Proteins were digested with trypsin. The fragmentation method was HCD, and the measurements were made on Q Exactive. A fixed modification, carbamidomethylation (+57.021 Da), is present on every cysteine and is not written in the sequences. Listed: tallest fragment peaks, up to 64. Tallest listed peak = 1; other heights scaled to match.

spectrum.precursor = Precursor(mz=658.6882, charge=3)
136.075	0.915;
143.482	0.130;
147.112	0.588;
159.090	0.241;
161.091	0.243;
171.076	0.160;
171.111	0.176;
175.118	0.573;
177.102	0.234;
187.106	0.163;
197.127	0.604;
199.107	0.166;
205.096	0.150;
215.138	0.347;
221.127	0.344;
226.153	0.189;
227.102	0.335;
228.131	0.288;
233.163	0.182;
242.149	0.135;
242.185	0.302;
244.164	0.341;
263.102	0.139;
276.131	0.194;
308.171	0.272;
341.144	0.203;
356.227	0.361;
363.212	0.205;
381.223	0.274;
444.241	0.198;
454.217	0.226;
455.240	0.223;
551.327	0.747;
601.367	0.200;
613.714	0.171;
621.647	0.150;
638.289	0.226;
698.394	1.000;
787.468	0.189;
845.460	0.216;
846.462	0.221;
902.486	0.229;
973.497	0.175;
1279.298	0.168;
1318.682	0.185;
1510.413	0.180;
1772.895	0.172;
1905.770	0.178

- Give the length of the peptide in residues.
  Peptide length = 17 residues.

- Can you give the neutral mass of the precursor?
  First m/z − 1.00728, then × 3: 1973.043 Da.

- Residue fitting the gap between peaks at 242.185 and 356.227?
  Gap of 114.042 observed, consistent with residue mass 114.043 for asparagine (N).

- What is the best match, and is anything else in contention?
  LKNPELFDATFFGIHPK
Confidence: 0.99

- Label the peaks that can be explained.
  698.394 y6; 551.327 y5; 147.112 y1; 356.227 b3; 244.164 y2; 242.185 b2; 381.223 y3; 308.171 internal GIH; 455.240 internal FGIH; 846.462 y7 isotope; 845.460 y7; 363.212 y3-18; 341.144 internal NPE; 226.153 y2-18

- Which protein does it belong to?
  Fatty acid synthase (TRIADDRAFT_31339, B3S912, Trichoplax adhaerens), residues 61 to 77 (shared; other genes: 1).